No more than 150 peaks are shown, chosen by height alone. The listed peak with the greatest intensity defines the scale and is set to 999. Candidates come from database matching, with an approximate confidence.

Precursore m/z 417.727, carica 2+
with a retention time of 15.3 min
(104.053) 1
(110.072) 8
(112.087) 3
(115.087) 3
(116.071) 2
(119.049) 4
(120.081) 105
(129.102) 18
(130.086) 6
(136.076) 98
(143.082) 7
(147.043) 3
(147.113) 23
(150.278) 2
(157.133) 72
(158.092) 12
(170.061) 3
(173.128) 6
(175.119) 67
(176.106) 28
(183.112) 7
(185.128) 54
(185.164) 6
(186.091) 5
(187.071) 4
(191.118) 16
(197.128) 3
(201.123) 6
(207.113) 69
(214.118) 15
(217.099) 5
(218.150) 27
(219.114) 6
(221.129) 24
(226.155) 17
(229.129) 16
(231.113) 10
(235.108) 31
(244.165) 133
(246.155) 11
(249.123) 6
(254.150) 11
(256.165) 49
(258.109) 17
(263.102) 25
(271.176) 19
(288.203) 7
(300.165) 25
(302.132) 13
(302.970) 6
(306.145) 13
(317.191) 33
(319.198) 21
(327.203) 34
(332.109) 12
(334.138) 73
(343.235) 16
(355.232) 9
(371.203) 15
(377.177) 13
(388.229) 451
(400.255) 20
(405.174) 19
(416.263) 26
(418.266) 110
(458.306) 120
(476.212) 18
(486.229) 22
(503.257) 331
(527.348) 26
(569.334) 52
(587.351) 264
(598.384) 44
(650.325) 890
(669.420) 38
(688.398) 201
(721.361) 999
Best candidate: IAFDAAAR
ID confidence: 99%
Close rivals: none in contention
Molecular formula: C37H59N11O11 | Calculated mass: 833.4396 Da | Backbone bonds with an ion: 7 of 7 | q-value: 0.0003 | Source protein: Peptidase M24 domain-containing protein (PPAR00522_LOCUS16240, A0A7S0V915)
Assignments: 175.119 -> y1; 246.155 -> y2; 317.191 -> y3; 388.229 -> y4; 503.257 -> y5; 650.325 -> y6; 721.361 -> y7; 185.128 -> b2; 158.092 -> y1-NH3; 229.129 -> y2-NH3; 300.165 -> y3-NH3; 371.203 -> y4-NH3; 486.229 -> y5-NH3; 157.133 -> a2; 115.087 -> internal-AA-CO; 143.082 -> internal-AA; 187.071 -> internal-DA; 191.118 -> internal-AF-CO; 214.118 -> internal-AAA; 219.114 -> internal-AF; 235.108 -> internal-FD-CO; 258.109 -> internal-DAA; 263.102 -> internal-FD; 334.138 -> internal-AFD; 405.174 -> internal-AFDA; 112.087 -> imm R-NH3; 120.081 -> imm F

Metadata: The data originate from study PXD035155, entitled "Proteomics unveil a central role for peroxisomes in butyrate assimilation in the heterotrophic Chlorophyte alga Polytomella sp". The sample was prepared from Polytomella sp. SAG 198.80. Recorded for this sample: strain: SAG 198.80; material: cells; medium: HBP medium with butyrate (1 gC/L); time: exponential growth phase. Proteins were proteolysed with trypsin. Instrument used: Q Exactive HF.